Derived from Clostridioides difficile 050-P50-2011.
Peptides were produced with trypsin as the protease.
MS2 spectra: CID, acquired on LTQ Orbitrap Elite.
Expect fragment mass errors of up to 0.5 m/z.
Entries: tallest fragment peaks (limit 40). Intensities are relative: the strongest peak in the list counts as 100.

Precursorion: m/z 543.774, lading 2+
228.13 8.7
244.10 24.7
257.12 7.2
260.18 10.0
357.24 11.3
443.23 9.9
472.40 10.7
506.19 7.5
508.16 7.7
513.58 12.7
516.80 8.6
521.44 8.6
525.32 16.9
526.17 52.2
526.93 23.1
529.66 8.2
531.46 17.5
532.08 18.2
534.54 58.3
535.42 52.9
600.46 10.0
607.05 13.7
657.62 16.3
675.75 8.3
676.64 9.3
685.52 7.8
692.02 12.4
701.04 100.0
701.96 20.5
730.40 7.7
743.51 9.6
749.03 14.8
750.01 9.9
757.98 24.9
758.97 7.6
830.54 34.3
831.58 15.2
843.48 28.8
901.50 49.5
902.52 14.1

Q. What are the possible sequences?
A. GQASE(me)QDLPK, 0.90

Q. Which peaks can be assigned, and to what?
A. 244.10: y2 | 357.24: y3 | 472.40: y4 | 600.46: y5 | 743.51: y6 | 830.54: y7 | 901.50: y8 | 257.12: b3 | 730.40: b7 | 843.48: b8 | 506.19: y9-H2O 2+ | 534.54: p-H2O 2+ | 831.58: y7 iso1 | 902.52: y8 iso1

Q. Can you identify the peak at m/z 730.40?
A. The peak at m/z 730.40 is b7: the first 7 residues (GQASEQD), charge 1+.

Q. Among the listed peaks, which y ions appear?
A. y2, y3, y4, y5, y6, y7 and y8.

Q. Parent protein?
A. ABC transporter permease (SAMEA1710456_00782, A0AAX3GWS4), residues 232 to 241; the same sequence is also encoded elsewhere (other genes: 2).

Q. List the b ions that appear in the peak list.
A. b3, b7 and b8.